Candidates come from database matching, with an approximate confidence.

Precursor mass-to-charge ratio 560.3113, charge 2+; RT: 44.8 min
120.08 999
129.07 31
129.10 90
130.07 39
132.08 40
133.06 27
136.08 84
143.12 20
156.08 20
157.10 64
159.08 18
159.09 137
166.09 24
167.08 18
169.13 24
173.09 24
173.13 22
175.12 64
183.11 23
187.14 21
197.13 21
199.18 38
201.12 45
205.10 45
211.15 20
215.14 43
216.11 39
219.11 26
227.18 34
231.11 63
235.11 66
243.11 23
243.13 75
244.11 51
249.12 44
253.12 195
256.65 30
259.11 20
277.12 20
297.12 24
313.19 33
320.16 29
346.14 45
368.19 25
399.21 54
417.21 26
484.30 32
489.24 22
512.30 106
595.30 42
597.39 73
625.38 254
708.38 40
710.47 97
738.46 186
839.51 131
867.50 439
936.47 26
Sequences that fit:
1) RNQLLLEFS (very likely, 95%)
PTMs: none
Molecular formula: C50H82N14O15
Mass error: -0.3 ppm
Share of listed intensity explained: 68%
Cleavages seen: 5 of 8
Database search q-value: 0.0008
From protein: Protein NipSnap homolog 1 (Nipsnap1, O55125)
Specificity: one end was not made by the enzyme
Order not shown by the fragments: R1-Q3, F8-S9
Ions assigned: imm F 120.08; int(LL-CO) 199.18; int(LE-CO) 215.14; int(LL) 227.18; y2-H2O 235.11; int(NQ) 243.11; int(LE) 243.13; int(EF-CO) 249.12; y2 253.12; b4^2+ 256.65; int(EF-H2O) 259.11; int(EF) 277.12; b5^2+ 313.19; b3 399.21; a4 484.30; b4 512.30; a5 597.39; b5 625.38; a6 710.47; b6 738.46; a7 839.51; b7 867.50

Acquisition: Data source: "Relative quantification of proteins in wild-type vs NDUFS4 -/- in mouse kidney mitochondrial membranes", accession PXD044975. The sample originates from Mus musculus. Experimental condition: material: kidney mitochondrial membranes; genotype: Ndufs4 knockout (-/-); health: Leigh syndrome model; time: age 4-5 weeks. Protein cleavage by trypsin. Fragmentation: HCD; instrument: Q Exactive HF.